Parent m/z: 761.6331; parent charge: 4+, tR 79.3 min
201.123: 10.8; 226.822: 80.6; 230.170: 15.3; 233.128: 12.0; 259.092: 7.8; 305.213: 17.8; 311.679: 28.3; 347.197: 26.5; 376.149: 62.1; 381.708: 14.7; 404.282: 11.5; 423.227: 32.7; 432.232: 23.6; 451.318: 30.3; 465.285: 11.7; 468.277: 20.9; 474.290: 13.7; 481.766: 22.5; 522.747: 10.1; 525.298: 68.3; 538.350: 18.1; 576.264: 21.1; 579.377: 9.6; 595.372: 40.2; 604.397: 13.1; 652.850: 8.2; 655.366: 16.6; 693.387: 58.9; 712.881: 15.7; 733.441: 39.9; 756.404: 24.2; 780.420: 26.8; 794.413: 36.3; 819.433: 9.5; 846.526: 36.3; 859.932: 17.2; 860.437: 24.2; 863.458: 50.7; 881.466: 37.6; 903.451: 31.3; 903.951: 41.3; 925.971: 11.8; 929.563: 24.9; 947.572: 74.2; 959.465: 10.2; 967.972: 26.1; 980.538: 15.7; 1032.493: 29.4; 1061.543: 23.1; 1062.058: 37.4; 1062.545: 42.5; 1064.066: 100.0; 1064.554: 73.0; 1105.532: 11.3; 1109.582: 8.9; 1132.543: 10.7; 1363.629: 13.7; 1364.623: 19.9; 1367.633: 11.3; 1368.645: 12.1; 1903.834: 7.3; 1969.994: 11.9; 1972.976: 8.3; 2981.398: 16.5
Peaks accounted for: y1 +K[TMTpro] (451.318), y2 +S (538.350), y3 +G (595.372), y8++ (655.366), y9++ +D (712.881), y10++ +Y (794.413), y11++ +M (859.932), y12++ +S (903.451), y13++ +E (967.972), y14++ +E (1032.493), y16++ +TV (1132.543), b1 +[TMTpro]-Y (468.277), b2 +G (525.298), b4 +PA (693.387), b5 +S (780.420), b6 +T (881.466), b7 +V (980.538), b8 +E (1109.582), y13-NH3++ (959.465), b6-H2O (863.458), cleaved tag (305.213), y11++ M+1 (860.437), y12++ M+1 (903.951)
Proposed sequence: [TMTpro]-YGPASTVEESMYDRPFQWGSK[TMTpro]
Probability correct: 0.99
Other possibilities: nothing close
Molecular formula: C125[13C]14H205N29[15N]4O41S | Mass error: -0.3 ppm | Explained intensity: 38% | Bond coverage: 15 of 20 | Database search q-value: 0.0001 | Taxon: Bdellovibrio bacteriovorus | Observed mass: 3042.503 Da

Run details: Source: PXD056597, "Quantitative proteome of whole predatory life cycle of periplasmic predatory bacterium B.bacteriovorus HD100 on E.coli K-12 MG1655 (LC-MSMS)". Sample: Bdellovibrio bacteriovorus HD100. The sample: strain: HD100 and K-12 MG1655; material: cell pellet; genotype: wild type; medium: Ca/HEPES buffer. Digestion protease: trypsin. The measurements were made on Orbitrap Fusion Lumos.